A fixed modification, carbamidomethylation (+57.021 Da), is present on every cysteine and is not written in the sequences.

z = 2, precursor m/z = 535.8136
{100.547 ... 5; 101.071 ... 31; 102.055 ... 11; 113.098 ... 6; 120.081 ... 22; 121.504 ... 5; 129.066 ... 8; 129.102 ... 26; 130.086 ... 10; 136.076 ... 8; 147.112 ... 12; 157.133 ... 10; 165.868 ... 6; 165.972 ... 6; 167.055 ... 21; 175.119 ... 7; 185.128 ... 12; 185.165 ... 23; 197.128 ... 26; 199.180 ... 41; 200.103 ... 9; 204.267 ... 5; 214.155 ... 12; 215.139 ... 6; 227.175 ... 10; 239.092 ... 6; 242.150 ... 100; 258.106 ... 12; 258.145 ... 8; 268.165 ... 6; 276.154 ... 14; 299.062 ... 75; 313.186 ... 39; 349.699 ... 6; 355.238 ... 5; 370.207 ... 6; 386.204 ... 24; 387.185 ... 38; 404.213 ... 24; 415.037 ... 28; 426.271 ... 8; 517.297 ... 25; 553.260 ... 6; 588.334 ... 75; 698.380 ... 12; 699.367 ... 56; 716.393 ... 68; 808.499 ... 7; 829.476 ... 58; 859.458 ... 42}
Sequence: GAIIQAIQEK (confident, 99%)
Modifications: none; Formula: C47H83N13O15; Calculated monoisotopic mass: 1069.6132 Da; Error: -0.5 ppm; Matched intensity: 70%; Backbone bonds with an ion: 8 of 9; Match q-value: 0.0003; Precursor neutral mass: 1069.613 Da; Residues the ladder does not order: G1-A2
Peak assignments: 101.071 a2, 102.055 Imm-E, 129.066 b2, 129.102 y1-H2O, 130.086 y1-NH3, 147.112 y1, 157.133 int. AI-CO, 185.128 int. AI, 199.180 int. II-CO, 200.103 int. QA, 214.155 a3, 227.175 int. II, 242.150 b3, 258.106 int. QE, 258.145 y2-H2O, 276.154 y2, 313.186 int. IQA, 349.699 y6-H2O++, 355.238 b4, 386.204 y3-H2O, 387.185 y3-NH3, 404.213 y3, 426.271 int. AIIQ, 517.297 y4, 588.334 y5, 698.380 y6-H2O, 699.367 y6-NH3, 716.393 y6, 829.476 y7

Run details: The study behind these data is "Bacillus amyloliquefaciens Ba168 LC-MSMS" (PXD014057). Sampled organism(s): Bacillus amyloliquefaciens. Recorded for this sample: strain: Ba168 (CGMCC 6462); material: culture supernatant proteins; medium: inorganic nitrogen medium (glucose, ammonium sulfate); time: 72 h; extract: ammonium sulfate precipitate, tryptic digest. Cleavage enzyme: trypsin. Mass spectrometer: Q Exactive.